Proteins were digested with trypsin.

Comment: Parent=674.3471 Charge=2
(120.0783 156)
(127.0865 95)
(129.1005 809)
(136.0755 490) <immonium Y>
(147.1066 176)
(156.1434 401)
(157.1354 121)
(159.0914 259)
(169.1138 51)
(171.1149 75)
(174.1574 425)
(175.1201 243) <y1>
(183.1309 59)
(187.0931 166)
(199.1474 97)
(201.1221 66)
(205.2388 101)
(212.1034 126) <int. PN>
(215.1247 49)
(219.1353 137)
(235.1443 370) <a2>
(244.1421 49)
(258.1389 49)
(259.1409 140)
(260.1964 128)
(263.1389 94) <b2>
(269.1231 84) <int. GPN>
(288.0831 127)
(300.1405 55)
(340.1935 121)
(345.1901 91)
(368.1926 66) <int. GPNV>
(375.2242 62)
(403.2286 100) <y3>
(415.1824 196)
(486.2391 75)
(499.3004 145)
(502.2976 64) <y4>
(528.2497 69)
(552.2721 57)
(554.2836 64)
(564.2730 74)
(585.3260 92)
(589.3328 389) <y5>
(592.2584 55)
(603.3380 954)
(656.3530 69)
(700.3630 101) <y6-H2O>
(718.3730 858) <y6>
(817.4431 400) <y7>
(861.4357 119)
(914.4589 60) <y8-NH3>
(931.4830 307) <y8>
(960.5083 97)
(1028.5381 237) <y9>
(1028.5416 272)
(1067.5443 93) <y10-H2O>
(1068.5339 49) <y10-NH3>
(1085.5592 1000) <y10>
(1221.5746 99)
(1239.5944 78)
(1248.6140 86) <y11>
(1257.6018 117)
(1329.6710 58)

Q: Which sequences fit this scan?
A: VYGPNVESVIDR, probability 0.99

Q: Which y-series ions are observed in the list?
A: y1, y3, y4, y5, y6, y7, y8, y9, y10 and y11.

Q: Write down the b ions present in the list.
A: b2.

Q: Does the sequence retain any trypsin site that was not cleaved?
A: Missed cleavages: none.

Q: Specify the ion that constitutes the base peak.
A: At m/z 1085.5592 the ion is y10, which denotes the last 10 residues (GPNVESVIDR), charge 1+.